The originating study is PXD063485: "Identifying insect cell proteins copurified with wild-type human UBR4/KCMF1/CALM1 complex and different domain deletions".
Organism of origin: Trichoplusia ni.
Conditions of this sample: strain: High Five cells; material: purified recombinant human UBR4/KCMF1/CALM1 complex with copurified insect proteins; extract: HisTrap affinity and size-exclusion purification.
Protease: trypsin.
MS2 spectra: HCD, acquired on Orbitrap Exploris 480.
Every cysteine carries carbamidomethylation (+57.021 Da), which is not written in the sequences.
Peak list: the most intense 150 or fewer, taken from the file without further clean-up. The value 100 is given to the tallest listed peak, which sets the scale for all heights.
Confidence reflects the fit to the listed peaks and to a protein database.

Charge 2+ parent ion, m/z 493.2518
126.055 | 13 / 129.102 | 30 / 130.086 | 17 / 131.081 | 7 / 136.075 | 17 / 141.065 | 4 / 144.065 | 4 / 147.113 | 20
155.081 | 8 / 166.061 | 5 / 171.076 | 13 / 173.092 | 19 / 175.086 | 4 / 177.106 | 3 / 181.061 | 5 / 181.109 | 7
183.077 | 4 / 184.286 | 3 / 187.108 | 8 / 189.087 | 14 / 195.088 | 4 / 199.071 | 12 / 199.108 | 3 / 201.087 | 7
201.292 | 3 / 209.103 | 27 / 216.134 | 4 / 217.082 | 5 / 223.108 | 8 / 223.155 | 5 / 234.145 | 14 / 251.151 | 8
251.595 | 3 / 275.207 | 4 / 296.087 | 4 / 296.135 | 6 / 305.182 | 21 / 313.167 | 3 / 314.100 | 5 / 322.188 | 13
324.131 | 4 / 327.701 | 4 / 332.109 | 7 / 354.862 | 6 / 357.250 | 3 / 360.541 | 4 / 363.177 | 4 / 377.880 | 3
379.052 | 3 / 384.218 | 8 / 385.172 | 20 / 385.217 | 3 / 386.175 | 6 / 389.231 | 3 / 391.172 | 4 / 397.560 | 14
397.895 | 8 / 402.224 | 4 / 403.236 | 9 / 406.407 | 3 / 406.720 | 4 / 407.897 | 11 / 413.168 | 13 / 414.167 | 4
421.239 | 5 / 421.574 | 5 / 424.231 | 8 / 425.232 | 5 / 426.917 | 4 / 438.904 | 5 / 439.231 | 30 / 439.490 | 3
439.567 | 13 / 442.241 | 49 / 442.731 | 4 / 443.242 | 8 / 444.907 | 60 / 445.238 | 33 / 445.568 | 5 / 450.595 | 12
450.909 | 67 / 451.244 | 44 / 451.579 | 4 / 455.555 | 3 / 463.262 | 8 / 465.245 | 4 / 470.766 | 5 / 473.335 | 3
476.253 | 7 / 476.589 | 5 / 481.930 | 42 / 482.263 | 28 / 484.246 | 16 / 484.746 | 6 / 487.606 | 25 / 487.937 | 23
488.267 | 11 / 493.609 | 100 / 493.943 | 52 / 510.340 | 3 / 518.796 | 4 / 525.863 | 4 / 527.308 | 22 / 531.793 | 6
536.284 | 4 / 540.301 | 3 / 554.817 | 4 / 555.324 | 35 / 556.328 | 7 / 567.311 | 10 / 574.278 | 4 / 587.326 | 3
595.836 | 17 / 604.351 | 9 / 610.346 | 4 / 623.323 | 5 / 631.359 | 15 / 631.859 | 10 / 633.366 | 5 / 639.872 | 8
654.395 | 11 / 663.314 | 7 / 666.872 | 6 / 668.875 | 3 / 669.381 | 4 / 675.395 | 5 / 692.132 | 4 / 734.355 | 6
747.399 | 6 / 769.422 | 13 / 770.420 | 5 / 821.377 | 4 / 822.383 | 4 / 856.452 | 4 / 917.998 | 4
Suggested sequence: ESDVIHASK, high
Elemental formula: C41H68N12O16; Precursor error: +1.4 ppm; Intensity explained: 25%; Bonds covered: 8 of 8; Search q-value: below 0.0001; Protein's organism: Trichoplusia ni; Measured neutral mass: 984.489 Da; Order taken from the database: none
Labelled peaks: 129.102 -> y1-H2O; 130.086 -> y1-NH3; 147.113 -> y1; 189.087 -> a2; 199.071 -> b2-H2O; 216.134 -> y2-H2O; 217.082 -> b2; 234.145 -> y2; 296.135 -> internal HAS; 305.182 -> y3; 314.100 -> b3-H2O; 322.188 -> internal IHA; 327.701 -> y6++; 332.109 -> b3; 413.168 -> b4-H2O; 414.167 -> b4-H2O 13C; 424.231 -> y4-H2O; 425.232 -> y4-H2O 13C; 442.241 -> y4; 443.242 -> y4 13C; 465.245 -> internal DVIH; 484.246 -> precursor-H2O++; 484.746 -> precursor-H2O++ 13C; 555.324 -> y5; 556.328 -> y5 13C; 654.395 -> y6; 663.314 -> b6-H2O; 769.422 -> y7; 770.420 -> y7 13C; 821.377 -> b8-H2O; 822.383 -> b8-H2O 13C; 856.452 -> y8